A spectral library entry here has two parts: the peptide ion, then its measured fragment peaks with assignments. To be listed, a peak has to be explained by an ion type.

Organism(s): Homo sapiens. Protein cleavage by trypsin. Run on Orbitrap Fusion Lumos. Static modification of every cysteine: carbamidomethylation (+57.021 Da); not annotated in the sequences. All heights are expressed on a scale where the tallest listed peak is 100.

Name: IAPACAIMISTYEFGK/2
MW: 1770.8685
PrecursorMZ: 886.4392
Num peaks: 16
147.111 13 y1
186.123 21 y2-H2O
204.134 18 y2
329.126 49 int PAC
351.202 32 y3
400.165 60 int APAC
513.252 32 b5
643.315 24 y5
744.352 23 y6
831.385 51 y7
944.475 51 y8
1075.508 100 y9
1188.586 40 y10
1259.631 43 y11
1419.667 30 y12
1490.691 26 y13
Match confidence: high

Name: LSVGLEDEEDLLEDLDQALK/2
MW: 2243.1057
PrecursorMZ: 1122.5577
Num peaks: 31
201.122 26 b2
244.129 23 int SVG
245.075 14 int ED
260.195 17 y2
282.178 18 b3-H2O
300.157 23 int GLE
329.217 16 a4
331.234 39 y3
339.202 35 b4-H2O
357.214 49 b4
358.159 15 int LED
374.119 22 int EDE
415.180 25 int GLED
459.292 62 y4
470.292 14 b5
574.319 53 y5
581.325 16 b6-H2O
687.402 58 y6
802.429 74 y7
931.472 93 y8
1044.558 100 y9
1157.640 53 y10
1272.666 73 y11
1401.700 68 y12
1512.719 17 y13-H2O
1530.763 40 y13
1645.771 72 y14
1756.807 26 y15-H2O
1757.772 19 y15-NH3
1774.817 80 y15
1944.906 29 y17
Match confidence: high